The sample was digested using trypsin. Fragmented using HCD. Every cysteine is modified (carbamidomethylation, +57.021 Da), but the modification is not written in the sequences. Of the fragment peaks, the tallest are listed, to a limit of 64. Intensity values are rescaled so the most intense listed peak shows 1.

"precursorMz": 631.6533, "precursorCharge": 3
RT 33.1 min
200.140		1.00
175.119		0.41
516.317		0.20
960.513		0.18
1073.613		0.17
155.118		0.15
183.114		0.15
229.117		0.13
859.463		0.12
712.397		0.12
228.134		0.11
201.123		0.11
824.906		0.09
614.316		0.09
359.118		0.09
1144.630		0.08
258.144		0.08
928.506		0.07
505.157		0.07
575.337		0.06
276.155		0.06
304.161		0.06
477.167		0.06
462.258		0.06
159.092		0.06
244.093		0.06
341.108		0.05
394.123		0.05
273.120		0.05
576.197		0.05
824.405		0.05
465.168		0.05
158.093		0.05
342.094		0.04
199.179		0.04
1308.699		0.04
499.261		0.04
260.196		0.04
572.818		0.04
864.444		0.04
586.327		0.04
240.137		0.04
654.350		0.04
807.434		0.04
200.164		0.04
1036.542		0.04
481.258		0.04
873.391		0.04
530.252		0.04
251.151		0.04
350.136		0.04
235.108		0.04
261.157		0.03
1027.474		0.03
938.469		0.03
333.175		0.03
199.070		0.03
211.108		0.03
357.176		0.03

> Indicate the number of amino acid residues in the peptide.
16 residues in total.

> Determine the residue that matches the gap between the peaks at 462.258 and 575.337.
The spacing of 113.079 matches leucine or isoleucine (L/I), whose residue mass is 113.084.

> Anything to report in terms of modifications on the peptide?
The answer is no.

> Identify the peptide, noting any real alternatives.
- NIQDDYALTFHISVEK, probability 0.99

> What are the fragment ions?
y2 276.16; y4 462.26; y5 575.34; y6 712.40; y7 859.46; y8 960.51; y9 1073.61; y10 1144.63; y10(2+) 572.82; y11(2+) 654.35; b2 228.13; y2-H2O 258.14; y14-H2O(2+) 824.41; y14-NH3(2+) 824.91; b2-NH3 211.11; a2 200.14; IS-H2O internal 183.11; IS internal 201.12; VE internal 229.12; YA internal 235.11; QD internal 244.09; HI internal 251.15; DYA internal 350.14; IQD internal 357.18; QDD internal 359.12; DDY internal 394.12; LTFH internal 499.26

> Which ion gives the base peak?
m/z 200.140: a2, the first 2 residues (NI), charge 1+, minus CO.

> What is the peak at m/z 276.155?
The peak at m/z 276.155 is assigned to y2, which represents the last 2 residues (EK), charge 1+.

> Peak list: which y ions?
y2, y4, y5, y6, y7, y8, y9, y10 and y11.